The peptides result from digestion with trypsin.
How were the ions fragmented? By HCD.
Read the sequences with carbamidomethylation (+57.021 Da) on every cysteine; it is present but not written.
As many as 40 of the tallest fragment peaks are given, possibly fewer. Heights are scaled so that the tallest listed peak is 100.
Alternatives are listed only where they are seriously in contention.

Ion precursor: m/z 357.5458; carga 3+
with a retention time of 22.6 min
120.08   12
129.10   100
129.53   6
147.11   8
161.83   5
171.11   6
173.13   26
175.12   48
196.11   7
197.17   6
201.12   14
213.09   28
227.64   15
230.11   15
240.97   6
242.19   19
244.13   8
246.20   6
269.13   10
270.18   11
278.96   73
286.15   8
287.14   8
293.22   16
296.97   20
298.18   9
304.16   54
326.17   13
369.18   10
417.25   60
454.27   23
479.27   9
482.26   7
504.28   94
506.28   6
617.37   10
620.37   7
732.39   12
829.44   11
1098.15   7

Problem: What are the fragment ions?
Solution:
- y1+ +R, 175.12
- y2+ +E, 304.16
- y3+ +L, 417.25
- y4+ +S, 504.28
- y5+ +I, 617.37
- y6+ +D, 732.39
- y7+ +P, 829.44
- y8++ +K, 479.27
- b2+ +LK, 242.19
- b4+ +PD, 454.27
- b4++, 227.64
- y2-H2O+, 286.15
- y2-NH3+, 287.14
- y4-NH3++, 244.13
- int(IS-CO), 173.13
- int(IS), 201.12
- int(PD), 213.09
- int(PDI), 326.17

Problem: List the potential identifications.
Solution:
- LKPDISLER (99%)

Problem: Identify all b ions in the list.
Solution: b2 and b4.

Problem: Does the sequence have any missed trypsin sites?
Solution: Missed cleavages: none.